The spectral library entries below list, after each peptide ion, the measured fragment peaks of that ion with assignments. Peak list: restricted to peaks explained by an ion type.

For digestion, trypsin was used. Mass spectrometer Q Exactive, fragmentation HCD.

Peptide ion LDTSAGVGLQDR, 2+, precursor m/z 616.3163
86.097 55 Imm-L/I
171.075 9 internal TS-H2O
175.118 29 y1
189.086 8 internal TS
201.123 19 a2
217.081 8 internal DT
228.134 6 internal AGV
229.117 38 b2
290.146 6 y2
312.155 6 b3-H2O
317.146 4 internal TSAG
330.165 14 b3
375.151 5 internal DTSA
399.188 6 b4-H2O
418.202 12 y3
470.224 5 b5-H2O
493.260 7 y10-H2O^2+
545.256 4 b6
588.308 87 y5
687.373 21 y6
744.396 100 y7
815.431 57 y8
902.466 40 y9
1003.513 27 y10
1118.538 13 y11
Reliability: very high, 99%

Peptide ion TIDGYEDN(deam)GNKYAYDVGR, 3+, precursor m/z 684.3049
175.118 6 y1
187.143 100 a2
201.122 2 internal ID-CO
215.138 16 b2
229.116 3 internal ID
232.139 4 y2
293.112 2 internal YE
330.164 4 b3
331.207 18 y3
336.117 4 internal DGY
446.233 5 y4
465.159 2 internal DGYE
571.780 5 y10^2+
609.296 7 y5
629.293 12 y11^2+
680.333 13 y6
686.806 8 y12^2+
742.320 4 y13-H2O^2+
751.328 9 y13^2+
832.858 6 y14^2+
843.395 13 y7
852.863 2 y15-NH3^2+
861.368 20 y15^2+
909.878 7 y16-H2O^2+
910.372 10 y16-H2O^2+ 13C
918.883 63 y16^2+
971.493 3 y8
1085.527 2 y9
1142.555 9 y10
1257.581 6 y11
1372.608 4 y12
Reliability: very high, 99%